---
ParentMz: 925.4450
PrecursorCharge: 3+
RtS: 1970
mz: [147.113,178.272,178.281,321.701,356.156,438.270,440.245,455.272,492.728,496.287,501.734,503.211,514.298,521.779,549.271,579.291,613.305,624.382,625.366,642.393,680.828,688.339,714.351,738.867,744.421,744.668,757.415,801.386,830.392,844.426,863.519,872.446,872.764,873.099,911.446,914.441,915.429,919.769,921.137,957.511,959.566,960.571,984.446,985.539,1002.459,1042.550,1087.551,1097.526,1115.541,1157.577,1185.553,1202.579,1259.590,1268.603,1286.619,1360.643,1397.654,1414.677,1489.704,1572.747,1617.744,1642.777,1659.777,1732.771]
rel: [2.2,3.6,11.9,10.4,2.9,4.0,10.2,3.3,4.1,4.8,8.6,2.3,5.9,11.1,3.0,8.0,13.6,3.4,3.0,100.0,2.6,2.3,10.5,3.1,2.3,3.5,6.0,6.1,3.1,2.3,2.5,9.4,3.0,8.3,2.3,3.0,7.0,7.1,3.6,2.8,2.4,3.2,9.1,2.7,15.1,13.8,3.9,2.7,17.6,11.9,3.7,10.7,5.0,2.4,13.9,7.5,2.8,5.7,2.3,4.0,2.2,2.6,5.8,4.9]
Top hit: [Carbamyl]-DARQVTSNSLSGTQEDGLDDPRLEK - fairly high
Mods: carbamylation on the N-terminus
Formula: C111H184N36O47
Calculated monoisotopic mass: 2773.3115 Da
Mass error: +0.6 ppm
Bonds covered: 17 of 24
Source protein: Alpha-2-macroglobulin receptor-associated protein (LRPAP1, P30533)
Position in protein: 129-153
Protein's organism: Homo sapiens
Measured neutral mass: 2773.313 Da
Interpreted peaks: 642.393 is y5 | 1115.541 is b10 | 1002.459 is b9 | 1286.619 is y11 | 1042.550 is y9 | 613.305 is b5 | 1157.577 is y10 | 521.779 is y9^2 | 1202.579 is b11 | 714.351 is b6 | 321.701 is y5^2 | 872.446 is y7 | 984.446 is b9-H2O | 501.734 is b9^2 | 873.099 is y24^3 isotope | 579.291 is y10^2 | 1360.643 is b13 | 919.769 is parent-NH3^3 | 915.429 is b8 | 801.386 is b7 | 757.415 is y6 | 1659.777 is y15 | 1414.677 is y12 | 1259.590 is b12 | 1732.771 is b16 | 496.287 is internal-PRLE | 492.728 is b9-H2O^2 | 1572.747 is y14 | 1087.551 is a10 | 1185.553 is b11-NH3 | 624.382 is y5-H2O | 455.272 is internal-ARQV | 830.392 is y15^2 | 549.271 is b10-H2O^2 | 625.366 is y5-NH3 | 872.764 is y24^3 | 1397.654 is y12-NH3 | 1097.526 is b10-H2O | 680.828 is b13^2 | 1268.603 is y11-H2O | 1617.744 is b15 | 147.113 is y1

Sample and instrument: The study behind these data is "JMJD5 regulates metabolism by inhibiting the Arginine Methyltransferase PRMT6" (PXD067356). The study's record names Homo sapiens and Mus musculus. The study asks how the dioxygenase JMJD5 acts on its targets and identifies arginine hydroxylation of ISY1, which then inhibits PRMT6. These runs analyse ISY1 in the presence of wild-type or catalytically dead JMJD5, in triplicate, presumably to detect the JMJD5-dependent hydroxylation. Sample details: genotype: JMJD5 wild type. Cleavage enzyme: trypsin. MS/MS on Orbitrap Fusion Lumos, fragmentation by HCD.